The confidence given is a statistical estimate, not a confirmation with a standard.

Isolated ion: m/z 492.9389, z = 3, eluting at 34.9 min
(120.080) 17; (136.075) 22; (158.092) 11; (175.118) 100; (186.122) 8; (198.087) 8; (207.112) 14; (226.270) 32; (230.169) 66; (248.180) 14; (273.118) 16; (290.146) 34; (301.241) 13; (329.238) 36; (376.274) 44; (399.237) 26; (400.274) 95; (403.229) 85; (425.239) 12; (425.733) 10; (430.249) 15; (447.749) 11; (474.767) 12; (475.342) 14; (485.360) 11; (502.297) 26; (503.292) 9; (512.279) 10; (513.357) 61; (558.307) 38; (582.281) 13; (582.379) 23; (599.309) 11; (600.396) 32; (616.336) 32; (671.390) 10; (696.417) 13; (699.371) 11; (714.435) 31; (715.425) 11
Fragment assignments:
- 175.118: y1 +R
- 290.146: y2 +D
- 403.229: y3 +I
- 502.297: y4 +V
- 616.336: y5 +N
- 329.238: b1 +(tmt)-V
- 400.274: b2 +A
- 513.357: b3 +L
- 600.396: b4 +S
- 714.435: b5 +N
- 158.092: y1-NH3
- 273.118: y2-NH3
- 599.309: y5-NH3
- 582.379: b4-H2O
- 696.417: b5-H2O
- 301.241: a1
- 485.360: a3
- 230.169: whole tag
Top candidate: (tmt)-VALSNM(ox)NVIDR [0.99]
Modified residues: a TMT 6/10/11-plex tag on the N-terminus and oxidation on M6; Theoretical neutral mass: 1475.7969 Da; Mass error: -1.4 ppm; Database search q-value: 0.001

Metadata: Organism of origin: Homo sapiens. Sample conditions: strain: SaOS-2; material: osteosarcoma cells; tmt mix: MST4 overexpression and empty vector control, three replicates each. The protein sample was treated with trypsin for digestion. Tandem mass spectra were obtained on Orbitrap Fusion by means of HCD fragmentation.